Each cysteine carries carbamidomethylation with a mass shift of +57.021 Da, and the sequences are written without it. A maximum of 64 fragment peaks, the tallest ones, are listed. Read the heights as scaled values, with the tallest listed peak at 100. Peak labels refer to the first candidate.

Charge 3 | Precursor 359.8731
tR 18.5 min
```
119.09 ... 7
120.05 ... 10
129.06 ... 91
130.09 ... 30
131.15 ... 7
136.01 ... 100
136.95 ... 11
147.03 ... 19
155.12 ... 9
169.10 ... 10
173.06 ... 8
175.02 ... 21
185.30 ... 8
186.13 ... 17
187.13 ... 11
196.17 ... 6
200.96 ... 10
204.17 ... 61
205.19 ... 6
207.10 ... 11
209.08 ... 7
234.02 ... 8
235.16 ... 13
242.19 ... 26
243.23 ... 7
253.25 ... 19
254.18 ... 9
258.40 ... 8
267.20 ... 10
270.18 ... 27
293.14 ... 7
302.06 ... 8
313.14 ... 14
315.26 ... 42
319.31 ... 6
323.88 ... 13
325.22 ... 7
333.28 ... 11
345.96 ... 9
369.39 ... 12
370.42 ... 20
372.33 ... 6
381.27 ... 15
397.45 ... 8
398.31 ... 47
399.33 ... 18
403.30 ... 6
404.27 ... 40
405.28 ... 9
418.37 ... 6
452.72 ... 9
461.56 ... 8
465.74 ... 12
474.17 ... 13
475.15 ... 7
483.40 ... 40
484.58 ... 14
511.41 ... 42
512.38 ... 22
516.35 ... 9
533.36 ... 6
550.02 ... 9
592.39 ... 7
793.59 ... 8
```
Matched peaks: 147.03 y1+ +K, 204.17 y2+ +G, 333.28 y3+ +E, 404.27 y4+ +A, 270.18 b2+ +IR, 398.31 b3+ +Q, 511.41 b4+ +L, 129.06 y1-H2O+, 186.13 y2-H2O+, 253.25 b2-NH3+, 381.27 b3-NH3+, 242.19 a2+, 136.01 imm. Y, 399.33 b3+ isotope, 405.28 y4+ isotope
Peptide matches: {"IRQLYAEGK": "99%"}
PTMs: none; Elemental formula: C48H80N14O14; Calculated monoisotopic mass: 1076.5978 Da; Mass error: -0.3 ppm; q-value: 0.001; From protein: Phosphogluconate dehydratase (edd, A0AAX3WNH0); Neutral mass: 1076.597 Da

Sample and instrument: Organism(s): Methylorubrum extorquens PA1. Conditions of this sample: strain: PA1; material: bacterial cells. The digestion used trypsin. Precursors were fragmented using HCD; instrument: Orbitrap Fusion. Expect fragment mass errors of up to 0.5 m/z.